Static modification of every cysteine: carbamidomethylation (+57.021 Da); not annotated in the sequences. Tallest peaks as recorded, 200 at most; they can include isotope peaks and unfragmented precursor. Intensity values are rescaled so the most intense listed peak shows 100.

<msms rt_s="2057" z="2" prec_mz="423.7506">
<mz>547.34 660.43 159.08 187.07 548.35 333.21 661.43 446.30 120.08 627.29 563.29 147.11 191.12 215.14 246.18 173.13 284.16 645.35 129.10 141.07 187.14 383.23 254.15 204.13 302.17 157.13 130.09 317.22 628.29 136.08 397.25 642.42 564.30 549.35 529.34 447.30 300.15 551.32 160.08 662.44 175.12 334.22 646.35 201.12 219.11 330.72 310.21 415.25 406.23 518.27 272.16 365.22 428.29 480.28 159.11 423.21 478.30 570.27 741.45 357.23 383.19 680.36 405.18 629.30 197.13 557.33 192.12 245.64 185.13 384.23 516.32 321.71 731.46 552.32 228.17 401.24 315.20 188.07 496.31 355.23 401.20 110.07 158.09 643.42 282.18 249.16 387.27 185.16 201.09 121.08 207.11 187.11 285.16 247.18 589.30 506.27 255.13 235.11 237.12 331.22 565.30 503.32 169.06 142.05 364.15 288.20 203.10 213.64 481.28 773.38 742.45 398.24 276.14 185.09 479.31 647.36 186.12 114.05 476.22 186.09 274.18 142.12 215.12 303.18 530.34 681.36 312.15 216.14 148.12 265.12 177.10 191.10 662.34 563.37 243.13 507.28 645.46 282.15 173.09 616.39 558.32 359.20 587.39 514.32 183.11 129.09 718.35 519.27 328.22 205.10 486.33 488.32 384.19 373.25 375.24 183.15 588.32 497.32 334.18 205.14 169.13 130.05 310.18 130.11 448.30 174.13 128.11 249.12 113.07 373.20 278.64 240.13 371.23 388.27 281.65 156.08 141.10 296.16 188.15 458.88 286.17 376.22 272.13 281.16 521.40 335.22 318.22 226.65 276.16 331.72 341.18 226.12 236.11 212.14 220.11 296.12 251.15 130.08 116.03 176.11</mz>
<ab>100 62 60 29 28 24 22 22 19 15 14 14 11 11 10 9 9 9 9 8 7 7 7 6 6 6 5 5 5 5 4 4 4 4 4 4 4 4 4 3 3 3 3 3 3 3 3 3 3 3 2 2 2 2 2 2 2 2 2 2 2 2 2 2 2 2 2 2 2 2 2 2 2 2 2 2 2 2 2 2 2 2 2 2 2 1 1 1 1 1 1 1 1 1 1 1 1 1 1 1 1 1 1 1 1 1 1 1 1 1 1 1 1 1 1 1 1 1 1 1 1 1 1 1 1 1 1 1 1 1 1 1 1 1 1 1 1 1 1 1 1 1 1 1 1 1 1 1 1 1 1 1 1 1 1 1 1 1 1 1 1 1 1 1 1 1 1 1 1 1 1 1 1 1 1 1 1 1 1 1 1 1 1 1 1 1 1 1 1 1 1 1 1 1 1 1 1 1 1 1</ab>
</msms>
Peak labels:
ion	m/z
y1	147.11
y2	246.18
y3	333.21
y4	446.30
y5	547.34
y5(2+)	274.18
y6	660.43
y6(2+)	330.72
y7	731.46
b2	187.07
b3	300.15
b4	401.20
y1-H2O	129.10
y1-NH3	130.09
y2-H2O	228.17
y3-H2O	315.20
y4-H2O	428.29
y4-NH3(2+)	215.14
y5-H2O	529.34
y6-H2O	642.42
y6-H2O(2+)	321.71
y7-H2O(2+)	357.23
b2-H2O	169.06
b3-H2O	282.15
b4-H2O	383.19
a2	159.08
a3	272.16
AI-CO internal	157.13
SV-CO internal	159.11
LS-CO internal	173.13
LS-H2O internal	183.11
AI internal	185.13
SV internal	187.11
LS internal	201.12
TLS-H2O internal	284.16
AIT internal	286.17
TLS internal	302.17
ITL-H2O internal	310.21
ITL internal	328.22
TLSV internal	401.24
ITLS internal	415.25
y1 isotope	148.12
a2 isotope	160.08
LS-CO internal isotope	174.13
b2 isotope	188.07
y2 isotope	247.18
TLS-H2O internal isotope	285.16
TLS internal isotope	303.18
y6(2+) isotope	331.22
y6(2+) 2nd isotope	331.72
y3 isotope	334.22
y3 2nd isotope	335.22
y4 isotope	447.30
y4 2nd isotope	448.30
y5-H2O isotope	530.34
y5 isotope	548.35
y5 2nd isotope	549.35
y6-H2O isotope	643.42
y6 isotope	661.43
y6 2nd isotope	662.44
Top hit: N[Deamidated]AITLSVK (firm)
Chemical formula: C37H67N9O13; Mass error: +1.0 ppm; Matched intensity: 67%; Bonds covered: 7 of 7; Order taken from the database: none

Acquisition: The sample is from Homo sapiens. enzyme=trypsin. Fragmented by HCD.